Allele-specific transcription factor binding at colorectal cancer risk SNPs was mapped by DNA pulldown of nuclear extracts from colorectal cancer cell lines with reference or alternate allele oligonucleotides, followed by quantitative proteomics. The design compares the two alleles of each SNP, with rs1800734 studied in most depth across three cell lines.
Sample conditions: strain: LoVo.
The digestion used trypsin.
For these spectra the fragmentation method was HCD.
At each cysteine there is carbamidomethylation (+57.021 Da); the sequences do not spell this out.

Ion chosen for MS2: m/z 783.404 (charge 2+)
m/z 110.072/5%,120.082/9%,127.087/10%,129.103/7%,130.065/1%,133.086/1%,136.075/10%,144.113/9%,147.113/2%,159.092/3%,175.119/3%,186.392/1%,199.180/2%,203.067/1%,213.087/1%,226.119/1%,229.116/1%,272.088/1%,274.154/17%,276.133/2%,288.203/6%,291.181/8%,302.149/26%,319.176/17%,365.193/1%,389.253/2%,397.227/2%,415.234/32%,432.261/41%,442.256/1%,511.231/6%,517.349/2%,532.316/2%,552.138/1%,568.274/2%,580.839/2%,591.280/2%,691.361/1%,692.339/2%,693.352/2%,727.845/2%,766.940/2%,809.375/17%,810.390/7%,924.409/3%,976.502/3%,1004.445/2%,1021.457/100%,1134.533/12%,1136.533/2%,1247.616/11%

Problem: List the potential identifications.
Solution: [Carbamyl]-KFLIPDYNDEIR
Reliability: confident, 98%

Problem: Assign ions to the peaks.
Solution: 120.082 = Imm-F, 136.075 = Imm-Y, 144.113 = a1, 175.119 = y1, 213.087 = internal PD, 288.203 = y2, 291.181 = a2, 302.149 = b2-NH3, 319.176 = b2, 415.234 = b3-NH3, 432.261 = b3, 511.231 = y8(2+), 809.375 = y6, 924.409 = y7, 1021.457 = y8, 1134.533 = y9, 1247.616 = y10

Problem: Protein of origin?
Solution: KH domain-containing, RNA-binding, signal transduction-associated protein 3 (KHDRBS3, O75525), residues 153 to 164.

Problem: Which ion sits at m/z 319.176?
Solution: m/z 319.176, ion b2, the first 2 residues (KF), charge 1+.

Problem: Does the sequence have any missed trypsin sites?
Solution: Yes; the enzyme missed 1, after K1.